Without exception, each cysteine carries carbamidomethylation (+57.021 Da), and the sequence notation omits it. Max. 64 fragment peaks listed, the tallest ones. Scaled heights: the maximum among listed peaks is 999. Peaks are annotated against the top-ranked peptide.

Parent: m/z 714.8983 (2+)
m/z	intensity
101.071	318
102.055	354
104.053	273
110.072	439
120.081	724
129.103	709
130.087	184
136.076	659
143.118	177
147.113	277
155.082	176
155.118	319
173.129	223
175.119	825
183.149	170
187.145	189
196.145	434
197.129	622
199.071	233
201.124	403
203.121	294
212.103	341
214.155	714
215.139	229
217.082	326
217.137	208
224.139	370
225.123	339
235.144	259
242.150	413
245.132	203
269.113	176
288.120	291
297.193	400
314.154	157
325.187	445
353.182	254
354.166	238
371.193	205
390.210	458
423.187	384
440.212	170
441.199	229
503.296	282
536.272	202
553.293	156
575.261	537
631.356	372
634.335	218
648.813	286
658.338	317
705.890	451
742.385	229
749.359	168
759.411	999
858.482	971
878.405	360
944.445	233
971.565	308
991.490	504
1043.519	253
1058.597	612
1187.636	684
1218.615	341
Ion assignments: a(1) at 101.071; E immonium at 102.055; internal SL-CO at 173.129; y(1) at 175.119; internal ES-H2O at 199.071; internal SL at 201.124; a(2) at 214.155; internal ES at 217.082; b(2)-H2O at 224.139; b(2)-NH3 at 225.123; b(2) at 242.150; b(3)-H2O at 353.182; b(3)-NH3 at 354.166; b(3) at 371.193; y(3) at 390.210; b(4)-H2O at 440.212; b(4)-NH3 at 441.199; y(4) at 503.296; y(5) at 631.356; prec-H2O^2 at 705.890; y(6)-NH3 at 742.385; y(6) at 759.411; y(7) at 858.482; y(8) at 971.565; y(9) at 1058.597; y(10) at 1187.636
Proposed sequence: QLESLVQQLSQR
How sure: 0.99
Modifications: none; Molecular formula: C60H105N19O21; Share of listed intensity explained: 47%; Bond coverage: 9 of 11; Observed mass: 1427.782 Da; Order not shown by the fragments: Q1-L2, S10-Q11

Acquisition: Organism: Mus musculus. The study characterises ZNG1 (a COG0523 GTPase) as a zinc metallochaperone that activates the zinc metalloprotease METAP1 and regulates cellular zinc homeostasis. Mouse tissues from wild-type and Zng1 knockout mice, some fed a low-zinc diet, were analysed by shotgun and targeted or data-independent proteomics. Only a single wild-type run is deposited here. The digest was prepared with trypsin. Which fragmentation method? HCD.